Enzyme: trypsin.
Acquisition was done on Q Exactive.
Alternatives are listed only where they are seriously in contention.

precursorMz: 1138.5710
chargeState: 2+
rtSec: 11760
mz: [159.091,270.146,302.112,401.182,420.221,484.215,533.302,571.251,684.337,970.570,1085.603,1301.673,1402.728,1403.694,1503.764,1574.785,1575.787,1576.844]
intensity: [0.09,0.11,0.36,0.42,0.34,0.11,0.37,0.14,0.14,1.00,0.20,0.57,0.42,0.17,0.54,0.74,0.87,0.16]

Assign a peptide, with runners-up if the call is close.
* DWVTSIATTSEDPNLILSASR - 99%

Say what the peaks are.
| m/z | ion |
|---|---|
| 159.091 | immonium W |
| 302.112 | b2 |
| 401.182 | b3 |
| 420.221 | y4 |
| 484.215 | b4-H2O |
| 533.302 | y5 |
| 571.251 | b5-H2O |
| 684.337 | b6-H2O |
| 970.570 | y9 |
| 1085.603 | y10 |
| 1301.673 | y12 |
| 1402.728 | y13 |
| 1503.764 | y14 |
| 1574.785 | y15 |
| 1575.787 | y15 M+1 |

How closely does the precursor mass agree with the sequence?
Calculated m/z: 1138.5739; error: -2.5 ppm.

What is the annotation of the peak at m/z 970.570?
The m/z 970.570 peak is y9, meaning the last 9 residues (PNLILSASR), charge 1+.

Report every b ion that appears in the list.
b2 and b3.

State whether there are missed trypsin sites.
The peptide contains none.